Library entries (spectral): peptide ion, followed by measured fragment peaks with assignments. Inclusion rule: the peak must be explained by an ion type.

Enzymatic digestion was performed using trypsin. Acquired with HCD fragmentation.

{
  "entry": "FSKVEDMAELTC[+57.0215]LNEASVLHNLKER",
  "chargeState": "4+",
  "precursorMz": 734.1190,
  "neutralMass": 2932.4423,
  "x": [102.055,110.071,120.081,175.119,185.165,187.144,201.087,213.160,215.139,244.093,262.086,304.161,462.271,545.341,583.835,591.313,648.356,659.383,705.378,706.335,761.921,796.442,833.416,837.380,841.934,883.945,892.457,908.416,909.523,948.996,1008.594,1037.460,1095.625,1166.669,1409.747],
  "y": [17,9,50,30,100,18,15,59,15,15,21,17,21,17,38,9,21,41,79,22,73,76,15,26,87,9,92,36,49,32,16,65,49,30,20],
  "assignment": ["E immonium","H immonium","F immonium","y1","VL-CO internal","LT-CO internal","AE internal","VL internal","LT internal","NE internal","TC[+57.0215] internal","y2","b4","y4","y10++","b5","y11++","y5","y12++","b6","y13++","y6","y14-NH3++","b7","y14++","y15-NH3++","y15++","b8","y7","y16++","y8","b9","y9","y10","y12"]
}
Confidence: near certain, 99%

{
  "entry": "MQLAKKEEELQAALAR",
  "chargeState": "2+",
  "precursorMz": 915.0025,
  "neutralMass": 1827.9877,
  "x": [101.072,175.119,246.155,260.106,373.191,444.227,501.310,629.371,693.390,700.414,728.909,742.456,785.453,829.462,871.496,905.993,1000.542,1129.584,1257.682,1385.767,1456.807],
  "y": [7,8,7,78,58,27,9,7,12,20,27,20,29,7,12,9,32,80,100,31,11],
  "assignment": ["Q immonium","y1","y2","b2","b3","b4","y5","y6","y12++","b6","y13++","y7","y14++","b7","y8","prec-H2O++","y9","y10","y11","y12","y13"]
}
Confidence: near certain, 99%

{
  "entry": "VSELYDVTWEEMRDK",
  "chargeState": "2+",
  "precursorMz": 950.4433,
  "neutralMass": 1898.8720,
  "x": [102.056,129.103,136.076,147.113,159.113,169.097,187.108,199.071,215.139,217.082,243.134,249.160,277.155,298.140,312.155,316.132,316.151,330.167,392.183,401.239,411.224,418.241,429.235,493.231,521.223,549.281,574.287,678.323,689.316,707.321,736.329,736.831,792.870,807.367,857.393,857.897,900.908,941.434,993.447,1076.485,1077.481,1094.494,1193.562,1290.583,1308.591,1471.653,1584.745],
  "y": [5,9,12,3,5,23,19,5,4,15,8,4,10,74,3,4,56,24,11,11,4,12,27,5,3,25,3,24,9,16,15,16,12,30,4,5,12,3,45,3,4,100,53,4,73,63,5],
  "assignment": ["E immonium","y1-H2O","Y immonium","y1","a2","b2-H2O","b2","SE-H2O internal","EL-CO internal","SE internal","EL internal","LY-CO internal","LY internal","b3-H2O","SEL-H2O internal","WE internal","b3","SEL internal","LYD internal","a4","b4-H2O","y3","b4","SELY internal","ELYD internal","y4","b5-H2O","y5","b6-H2O","b6","y11++","y11++ iso1","y12++","y6","y13++","y13++ iso1","y14++","prec-H2O++","y7","y8-H2O","y8-H2O iso1","y8","y9","y10-H2O","y10","y11","y12"]
}
Confidence: near certain, 99%